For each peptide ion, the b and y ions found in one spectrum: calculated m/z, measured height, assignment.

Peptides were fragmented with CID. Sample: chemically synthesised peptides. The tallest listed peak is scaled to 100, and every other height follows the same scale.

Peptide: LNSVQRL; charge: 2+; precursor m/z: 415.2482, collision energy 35
mass:132.102 i:1.0 assignment:y1
mass:228.134 i:49.0 assignment:b2
mass:288.203 i:13.0 assignment:y2
mass:301.685 i:2.0 assignment:y5++
mass:315.166 i:11.0 assignment:b3
mass:349.701 i:13.0 assignment:b6++
mass:358.706 i:7.0 assignment:y6++
mass:515.330 i:19.0 assignment:y4
mass:542.293 i:3.0 assignment:b5
mass:602.362 i:100.0 assignment:y5
mass:698.394 i:4.0 assignment:b6
mass:716.405 i:10.0 assignment:y6

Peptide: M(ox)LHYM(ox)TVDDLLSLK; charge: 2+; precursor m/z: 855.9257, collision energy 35
mass:347.229 i:9.4 assignment:y3
mass:398.186 i:9.4 assignment:b3
mass:460.313 i:3.1 assignment:y4
mass:561.249 i:6.2 assignment:b4
mass:569.731 i:9.4 assignment:b9++
mass:573.397 i:18.8 assignment:y5
mass:626.273 i:6.2 assignment:b10++
mass:688.424 i:15.6 assignment:y6
mass:708.284 i:9.4 assignment:b5
mass:725.866 i:100.0 assignment:y12++
mass:782.873 i:6.2 assignment:b13++
mass:803.451 i:9.4 assignment:y7
mass:809.332 i:6.2 assignment:b6
mass:902.519 i:6.2 assignment:y8
mass:908.400 i:6.2 assignment:b7
mass:1003.567 i:15.6 assignment:y9
mass:1023.427 i:12.5 assignment:b8
mass:1138.454 i:18.8 assignment:b9
mass:1150.602 i:18.8 assignment:y10
mass:1251.538 i:6.2 assignment:b10
mass:1313.666 i:21.9 assignment:y11
mass:1364.622 i:6.2 assignment:b11
mass:1450.725 i:3.1 assignment:y12
mass:1451.655 i:6.2 assignment:b12

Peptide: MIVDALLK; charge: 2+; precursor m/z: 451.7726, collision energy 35
mass:245.132 i:41.0 assignment:b2
mass:260.197 i:1.0 assignment:y2
mass:344.200 i:4.0 assignment:b3
mass:444.318 i:2.0 assignment:y4
mass:559.345 i:12.0 assignment:y5
mass:643.348 i:1.0 assignment:b6
mass:658.413 i:100.0 assignment:y6
mass:756.432 i:2.0 assignment:b7
mass:771.497 i:18.0 assignment:y7

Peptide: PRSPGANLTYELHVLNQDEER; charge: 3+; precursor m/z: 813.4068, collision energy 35
mass:254.161 i:3.0 assignment:b2
mass:274.619 i:2.0 assignment:y4++
mass:283.656 i:2.0 assignment:b6++
mass:304.162 i:14.0 assignment:y2
mass:338.648 i:1.0 assignment:y5++
mass:340.677 i:3.0 assignment:b7++
mass:341.193 i:7.0 assignment:b3
mass:395.670 i:2.0 assignment:y6++
mass:397.219 i:2.0 assignment:b8++
mass:433.204 i:14.0 assignment:y3
mass:438.246 i:5.0 assignment:b4
mass:447.743 i:3.0 assignment:b9++
mass:452.212 i:2.0 assignment:y7++
mass:495.267 i:3.0 assignment:b5
mass:501.746 i:5.0 assignment:y8++
mass:529.275 i:5.0 assignment:b10++
mass:548.231 i:6.0 assignment:y4
mass:566.305 i:6.0 assignment:b6
mass:570.276 i:22.0 assignment:y9++
mass:593.796 i:16.0 assignment:b11++
mass:626.818 i:14.0 assignment:y10++
mass:650.338 i:15.0 assignment:b12++
mass:676.290 i:12.0 assignment:y5
mass:680.347 i:20.0 assignment:b7
mass:691.339 i:10.0 assignment:y11++
mass:718.868 i:53.0 assignment:b13++
mass:768.402 i:76.0 assignment:b14++
mass:772.871 i:7.0 assignment:y12++
mass:790.333 i:45.0 assignment:y6
mass:793.432 i:13.0 assignment:b8
mass:823.394 i:1.0 assignment:y13++
mass:824.944 i:8.0 assignment:b15++
mass:879.936 i:5.0 assignment:y14++
mass:881.965 i:16.0 assignment:b16++
mass:894.479 i:8.0 assignment:b9
mass:903.417 i:100.0 assignment:y7
mass:936.958 i:3.0 assignment:y15++
mass:945.995 i:7.0 assignment:b17++
mass:972.477 i:4.0 assignment:y16++
mass:1000.987 i:3.0 assignment:y17++
mass:1002.485 i:60.0 assignment:y8
mass:1003.508 i:52.0 assignment:b18++
mass:1049.514 i:7.0 assignment:y18++
mass:1057.542 i:8.0 assignment:b10
mass:1068.029 i:30.0 assignment:b19++
mass:1093.030 i:5.0 assignment:y19++
mass:1132.551 i:17.0 assignment:b20++
mass:1139.544 i:34.0 assignment:y9
mass:1171.080 i:4.0 assignment:y20++
mass:1186.585 i:24.0 assignment:b11
mass:1252.628 i:4.0 assignment:y10
mass:1299.669 i:31.0 assignment:b12
mass:1381.671 i:5.0 assignment:y11
mass:1544.734 i:2.0 assignment:y12

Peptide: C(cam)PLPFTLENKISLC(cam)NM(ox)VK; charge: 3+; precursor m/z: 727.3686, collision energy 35
mass:258.091 i:2.0 assignment:b2
mass:371.175 i:26.0 assignment:b3
mass:468.228 i:1.0 assignment:b4
mass:490.749 i:2.0 assignment:y8++
mass:507.260 i:2.0 assignment:y4
mass:554.796 i:1.0 assignment:y9++
mass:611.818 i:7.0 assignment:y10++
mass:615.296 i:2.0 assignment:b5
mass:657.350 i:6.0 assignment:b11++
mass:667.290 i:9.0 assignment:y5
mass:676.339 i:3.0 assignment:y11++
mass:700.866 i:12.0 assignment:b12++
mass:716.344 i:3.0 assignment:b6
mass:780.374 i:5.0 assignment:y6
mass:783.405 i:10.0 assignment:y13++
mass:829.428 i:3.0 assignment:b7
mass:856.939 i:5.0 assignment:y14++
mass:867.406 i:26.0 assignment:y7
mass:894.445 i:1.0 assignment:b15++
mass:905.466 i:100.0 assignment:y15++
mass:958.470 i:8.0 assignment:b8
mass:962.008 i:19.0 assignment:y16++
mass:967.962 i:1.0 assignment:b16++
mass:980.490 i:11.0 assignment:y8
mass:1010.534 i:4.0 assignment:y17++
mass:1017.496 i:1.0 assignment:b17++
mass:1072.513 i:3.0 assignment:b9
mass:1200.608 i:3.0 assignment:b10

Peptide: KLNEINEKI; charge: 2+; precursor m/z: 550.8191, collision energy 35
mass:242.186 i:8.4 assignment:b2
mass:243.140 i:4.8 assignment:b4++
mass:260.197 i:22.9 assignment:y2
mass:356.229 i:6.0 assignment:b3
mass:373.208 i:2.4 assignment:y6++
mass:389.239 i:4.8 assignment:y3
mass:421.224 i:2.4 assignment:b7++
mass:485.272 i:44.6 assignment:b4
mass:486.772 i:12.0 assignment:y8++
mass:503.282 i:20.5 assignment:y4
mass:598.356 i:38.5 assignment:b5
mass:616.366 i:18.1 assignment:y5
mass:712.399 i:19.3 assignment:b6
mass:745.409 i:9.6 assignment:y6
mass:841.441 i:100.0 assignment:b7
mass:859.452 i:44.6 assignment:y7
mass:969.536 i:28.9 assignment:b8
mass:972.536 i:41.0 assignment:y8

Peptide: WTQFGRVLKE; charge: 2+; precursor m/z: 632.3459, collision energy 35
mass:276.155 i:20.0 assignment:y2
mass:288.134 i:11.0 assignment:b2
mass:389.239 i:8.0 assignment:y3
mass:416.193 i:12.0 assignment:b3
mass:424.753 i:3.0 assignment:y7++
mass:438.230 i:3.0 assignment:b7++
mass:488.308 i:21.0 assignment:y4
mass:494.772 i:6.0 assignment:b8++
mass:539.306 i:35.0 assignment:y9++
mass:558.819 i:49.0 assignment:b9++
mass:563.261 i:8.0 assignment:b4
mass:620.283 i:4.0 assignment:b5
mass:644.409 i:6.0 assignment:y5
mass:701.430 i:58.0 assignment:y6
mass:776.384 i:13.0 assignment:b6
mass:848.499 i:53.0 assignment:y7
mass:875.452 i:32.0 assignment:b7
mass:976.557 i:37.0 assignment:y8
mass:988.536 i:100.0 assignment:b8
mass:1077.605 i:9.0 assignment:y9
mass:1116.631 i:6.0 assignment:b9

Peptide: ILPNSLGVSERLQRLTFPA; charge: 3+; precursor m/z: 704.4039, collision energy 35
mass:227.175 i:6.5 assignment:b2
mass:737.412 i:9.7 assignment:y13++
mass:837.470 i:3.2 assignment:y15++
mass:889.518 i:6.5 assignment:b16++
mass:943.018 i:100.0 assignment:y17++
mass:963.052 i:19.4 assignment:b17++

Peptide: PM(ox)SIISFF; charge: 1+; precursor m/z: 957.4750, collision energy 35
mass:313.155 i:2.4 assignment:y2
mass:332.127 i:16.5 assignment:b3
mass:400.187 i:2.4 assignment:y3
mass:445.212 i:50.6 assignment:b4
mass:513.271 i:2.4 assignment:y4
mass:558.296 i:77.6 assignment:b5
mass:626.355 i:2.4 assignment:y5
mass:645.328 i:44.7 assignment:b6
mass:792.396 i:100.0 assignment:b7
mass:860.422 i:1.2 assignment:y7

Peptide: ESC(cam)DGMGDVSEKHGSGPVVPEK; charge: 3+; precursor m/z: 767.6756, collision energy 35
mass:276.155 i:3.8 assignment:y2
mass:373.208 i:40.5 assignment:y3
mass:472.277 i:3.8 assignment:y4
mass:492.139 i:3.8 assignment:b4
mass:503.769 i:16.5 assignment:y10++
mass:549.161 i:2.5 assignment:b5
mass:567.817 i:19.0 assignment:y11++
mass:571.345 i:1.3 assignment:y5
mass:632.338 i:5.1 assignment:y12++
mass:668.398 i:6.3 assignment:y6
mass:675.854 i:22.8 assignment:y13++
mass:680.201 i:5.1 assignment:b6
mass:725.419 i:65.8 assignment:y7
mass:737.223 i:6.3 assignment:b7
mass:745.288 i:10.1 assignment:b14++
mass:782.902 i:12.7 assignment:y15++
mass:788.804 i:1.3 assignment:b15++
mass:811.413 i:93.7 assignment:y16++
mass:812.451 i:21.5 assignment:y8
mass:817.315 i:2.5 assignment:b16++
mass:852.250 i:3.8 assignment:b8
mass:869.473 i:22.8 assignment:y9
mass:876.933 i:20.3 assignment:y17++
mass:905.444 i:100.0 assignment:y18++
mass:915.375 i:5.1 assignment:b18++
mass:951.318 i:3.8 assignment:b9
mass:962.957 i:39.2 assignment:y19++
mass:964.909 i:39.2 assignment:b19++
mass:1006.532 i:7.6 assignment:y10
mass:1013.436 i:3.8 assignment:b20++
mass:1038.350 i:1.3 assignment:b10
mass:1042.972 i:21.5 assignment:y20++
mass:1077.957 i:11.4 assignment:b21++
mass:1086.488 i:3.8 assignment:y21++

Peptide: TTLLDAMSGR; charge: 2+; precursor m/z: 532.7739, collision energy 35
mass:175.119 i:6.0 assignment:y1
mass:203.103 i:17.0 assignment:b2
mass:232.140 i:9.0 assignment:y2
mass:316.187 i:20.0 assignment:b3
mass:319.172 i:32.0 assignment:y3
mass:429.271 i:34.0 assignment:b4
mass:431.726 i:23.0 assignment:y8++
mass:450.213 i:27.0 assignment:y4
mass:482.250 i:5.0 assignment:y9++
mass:521.250 i:30.0 assignment:y5
mass:544.298 i:12.0 assignment:b5
mass:615.335 i:15.0 assignment:b6
mass:636.277 i:100.0 assignment:y6
mass:746.375 i:16.0 assignment:b7
mass:749.361 i:74.0 assignment:y7
mass:833.407 i:10.0 assignment:b8
mass:862.445 i:87.0 assignment:y8

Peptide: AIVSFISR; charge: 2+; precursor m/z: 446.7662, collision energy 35
mass:175.119 i:3.0 assignment:y1
mass:185.128 i:39.0 assignment:b2
mass:262.151 i:8.0 assignment:y2
mass:284.197 i:18.0 assignment:b3
mass:354.706 i:21.0 assignment:y6++
mass:371.229 i:11.0 assignment:b4
mass:375.235 i:20.0 assignment:y3
mass:411.248 i:1.0 assignment:y7++
mass:518.297 i:7.0 assignment:b5
mass:522.303 i:17.0 assignment:y4
mass:609.336 i:51.0 assignment:y5
mass:631.381 i:6.0 assignment:b6
mass:708.404 i:100.0 assignment:y6
mass:718.413 i:3.0 assignment:b7

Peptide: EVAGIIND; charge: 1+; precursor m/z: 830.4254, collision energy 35
mass:248.088 i:4.0 assignment:y2
mass:300.155 i:2.0 assignment:b3
mass:357.177 i:12.0 assignment:b4
mass:361.172 i:18.0 assignment:y3
mass:470.261 i:86.0 assignment:b5
mass:474.256 i:4.0 assignment:y4
mass:531.277 i:17.0 assignment:y5
mass:583.345 i:100.0 assignment:b6
mass:602.314 i:81.0 assignment:y6
mass:697.388 i:34.0 assignment:b7
mass:701.383 i:2.0 assignment:y7

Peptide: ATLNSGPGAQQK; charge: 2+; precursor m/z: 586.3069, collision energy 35
mass:173.092 i:1.6 assignment:b2
mass:275.171 i:11.3 assignment:y2
mass:286.176 i:1.6 assignment:b3
mass:386.701 i:14.5 assignment:y8++
mass:400.219 i:16.1 assignment:b4
mass:403.230 i:22.6 assignment:y3
mass:443.723 i:11.3 assignment:y9++
mass:474.267 i:12.9 assignment:y4
mass:487.251 i:19.4 assignment:b5
mass:500.265 i:100.0 assignment:y10++
mass:531.289 i:4.8 assignment:y5
mass:544.273 i:12.9 assignment:b6
mass:550.788 i:14.5 assignment:y11++
mass:628.341 i:83.9 assignment:y6
mass:685.363 i:95.2 assignment:y7
mass:698.347 i:3.2 assignment:b8
mass:769.384 i:9.7 assignment:b9
mass:772.395 i:80.7 assignment:y8
mass:886.438 i:67.7 assignment:y9
mass:897.442 i:11.3 assignment:b10
mass:999.522 i:12.9 assignment:y10
mass:1025.501 i:11.3 assignment:b11